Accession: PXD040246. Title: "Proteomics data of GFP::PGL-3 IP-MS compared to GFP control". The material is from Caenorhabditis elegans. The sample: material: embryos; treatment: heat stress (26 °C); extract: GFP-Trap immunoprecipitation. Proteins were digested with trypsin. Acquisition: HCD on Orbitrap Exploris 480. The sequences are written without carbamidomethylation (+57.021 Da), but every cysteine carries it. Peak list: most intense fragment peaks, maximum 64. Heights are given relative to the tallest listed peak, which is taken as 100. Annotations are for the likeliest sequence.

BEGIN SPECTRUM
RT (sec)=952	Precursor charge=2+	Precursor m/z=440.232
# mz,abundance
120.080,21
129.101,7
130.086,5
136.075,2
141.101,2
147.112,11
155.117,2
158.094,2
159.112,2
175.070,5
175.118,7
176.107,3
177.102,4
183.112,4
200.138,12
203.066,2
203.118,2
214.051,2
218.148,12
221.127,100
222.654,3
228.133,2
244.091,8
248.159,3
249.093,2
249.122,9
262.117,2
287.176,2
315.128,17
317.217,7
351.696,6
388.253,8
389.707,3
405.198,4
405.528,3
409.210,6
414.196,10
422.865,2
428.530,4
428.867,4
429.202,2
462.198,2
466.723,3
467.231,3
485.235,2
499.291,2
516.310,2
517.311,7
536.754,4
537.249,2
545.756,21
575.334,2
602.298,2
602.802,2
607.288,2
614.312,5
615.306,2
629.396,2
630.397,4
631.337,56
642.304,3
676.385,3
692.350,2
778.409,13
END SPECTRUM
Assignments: {"147.11": "y1", "218.15": "y2", "317.22": "y3", "388.25": "y4", "631.34": "y6", "778.41": "y7", "389.71": "y7²⁺", "249.12": "b2", "129.10": "y1-H2O", "130.09": "y1-NH3", "200.14": "y2-H2O", "614.31": "y6-NH3", "221.13": "a2", "244.09": "internal NE", "262.12": "internal FN", "315.13": "internal NEA", "414.20": "internal NEAV", "462.20": "internal FNEA", "120.08": "Imm-F"}
Best match: TFNEAVAK [secure, 99%]
Modifications: none; Share of listed intensity explained: 67%; Cleavages seen: 6 of 7; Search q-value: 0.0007; Stretches of unproven order: N3-E4